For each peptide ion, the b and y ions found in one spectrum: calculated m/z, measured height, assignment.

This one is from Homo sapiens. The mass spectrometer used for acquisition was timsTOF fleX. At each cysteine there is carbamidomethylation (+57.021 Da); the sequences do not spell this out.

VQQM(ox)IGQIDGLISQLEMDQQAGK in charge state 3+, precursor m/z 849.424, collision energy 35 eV
275.171 <96> [y3]
531.289 <41> [y5]
646.315 <39> [y6]
674.332 <48> [y12^2]
777.356 <71> [y7]
801.392 <49> [b7]
816.898 <100> [y15^2]
906.399 <44> [y8]
914.476 <57> [b8]
1086.525 <64> [b10]
1199.609 <67> [b11]
1234.573 <27> [y11]

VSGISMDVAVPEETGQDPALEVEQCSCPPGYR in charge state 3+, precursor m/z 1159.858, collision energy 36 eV
562.734 <47> [y9^2]
575.286 <51> [b6]
589.309 <95> [y5]
749.340 <15> [y6]
789.381 <28> [b8]
836.372 <31> [y7]
860.418 <40> [b9]
881.898 <30> [y15^2]
959.487 <80> [b10]
996.403 <15> [y8]
1003.441 <46> [y17^2]
1056.539 <37> [b11]
1082.475 <34> [y19^2]
1124.461 <19> [y9]
1211.518 <27> [y21^2]
1253.504 <45> [y10]
1260.044 <100> [y22^2]
1309.578 <32> [y23^2]
1314.625 <30> [b13]
1345.097 <38> [y24^2]
1352.572 <26> [y11]
1452.145 <45> [y26^2]

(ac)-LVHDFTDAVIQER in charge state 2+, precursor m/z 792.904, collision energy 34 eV
545.304 <62> [y4]
644.373 <100> [y5]
941.436 <47> [b8]
1040.505 <45> [b9]
1410.690 <41> [b12]

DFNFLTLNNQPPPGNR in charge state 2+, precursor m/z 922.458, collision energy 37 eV
377.146 <25> [b3]
443.236 <14> [y4]
524.214 <48> [b4]
540.289 <40> [y5]
637.298 <33> [b5]
637.342 <100> [y6]
738.346 <35> [b6]
765.400 <26> [y7]
851.430 <43> [b7]
879.443 <30> [y8]
965.473 <50> [b8]
993.486 <38> [y9]
1079.516 <17> [b9]
1106.570 <28> [y10]
1207.574 <32> [b10]
1207.618 <37> [y11]
1304.627 <30> [b11]
1320.702 <23> [y12]
1401.680 <21> [b12]
1555.754 <8> [b14]

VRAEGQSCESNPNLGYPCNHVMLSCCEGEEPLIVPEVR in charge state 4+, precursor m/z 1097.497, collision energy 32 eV
500.283 <73> [y4]
526.311 <74> [y9^2]
599.351 <85> [y5]
881.894 <100> [b16^2]
922.572 <40> [y8]
1264.574 <67> [y21^2]

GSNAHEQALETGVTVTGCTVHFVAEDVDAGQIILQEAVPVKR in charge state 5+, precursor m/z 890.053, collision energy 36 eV
499.335 <23> [y4]
519.236 <85> [b10^2]
569.760 <70> [b11^2]
596.242 <33> [b6]
598.271 <43> [b12^2]
598.404 <13> [y5]
633.401 <62> [y11^2]
647.805 <99> [b13^2]
669.441 <66> [y6]
697.430 <80> [y12^2]
698.329 <22> [b14^2]
724.301 <27> [b7]
747.863 <15> [b15^2]
761.459 <65> [y14^2]
795.338 <13> [b8]
798.387 <100> [b16^2]
798.483 <53> [y7]
818.973 <27> [y15^2]
908.422 <85> [b9]
926.020 <87> [y17^2]
926.542 <57> [y8]
1026.060 <87> [y19^2]
1037.465 <85> [b10]
1039.626 <69> [y9]
1075.594 <71> [y20^2]
1138.512 <10> [b11]
1149.129 <86> [y21^2]
1152.710 <38> [y10]
1195.534 <34> [b12]
1217.658 <48> [y22^2]
1294.602 <79> [b13]
1591.228 <10> [b31^2]

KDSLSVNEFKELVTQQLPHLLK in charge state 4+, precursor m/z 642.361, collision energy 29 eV
488.801 <52> [y8^2]
510.340 <44> [y4]
539.324 <73> [y9^2]
588.859 <65> [y10^2]
607.393 <100> [y5]
630.346 <25> [b6]
639.322 <46> [b11^2]
695.864 <49> [b12^2]
720.477 <35> [y6]
744.389 <29> [b7]
745.398 <16> [b13^2]
773.969 <37> [y13^2]
795.922 <33> [b14^2]
848.535 <48> [y7]
859.952 <25> [b15^2]
873.431 <23> [b8]
969.046 <41> [y16^2]
976.594 <40> [y8]
980.523 <11> [b17^2]
1020.500 <20> [b9]

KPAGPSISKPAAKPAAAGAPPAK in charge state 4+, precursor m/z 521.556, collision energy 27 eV
354.214 <74> [b4]
412.255 <35> [y4]
425.743 <64> [y10^2]
451.266 <52> [b5]
489.790 <51> [y11^2]
517.803 <100> [b11^2]
525.309 <96> [y12^2]
538.298 <33> [b6]
540.314 <58> [y6]
553.322 <67> [b12^2]
609.354 <77> [y14^2]
611.351 <61> [y7]
617.369 <58> [b13^2]
651.382 <67> [b7]
682.388 <55> [y8]
736.933 <62> [b16^2]
738.414 <50> [b8]
753.425 <58> [y9]
772.451 <64> [b17^2]
773.459 <34> [y17^2]
836.481 <39> [b19^2]
850.478 <73> [y10]
866.509 <22> [b9]
894.012 <45> [y20^2]
978.573 <27> [y11]
1034.599 <51> [b11]
1105.636 <18> [b12]

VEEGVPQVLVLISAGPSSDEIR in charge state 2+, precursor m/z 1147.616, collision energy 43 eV
415.182 <36> [b4]
514.251 <16> [b5]
532.273 <31> [y4]
619.305 <32> [y5]
739.362 <47> [b7]
803.389 <36> [y7]
838.430 <57> [b8]
860.411 <100> [y8]
931.448 <41> [y9]
951.515 <33> [b9]
1018.480 <48> [y10]
1050.583 <36> [b10]
1131.564 <33> [y11]
1163.667 <6> [b11]
1244.648 <29> [y12]
1276.751 <59> [b12]
1343.717 <39> [y13]
1363.783 <8> [b13]

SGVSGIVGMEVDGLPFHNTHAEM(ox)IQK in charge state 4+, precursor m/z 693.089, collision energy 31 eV
501.267 <23> [b6]
600.335 <43> [b7]
734.854 <68> [y12^2]
735.371 <93> [y6]
877.420 <100> [y15^2]
1085.506 <29> [y19^2]
1135.041 <96> [y20^2]
1188.557 <13> [b13]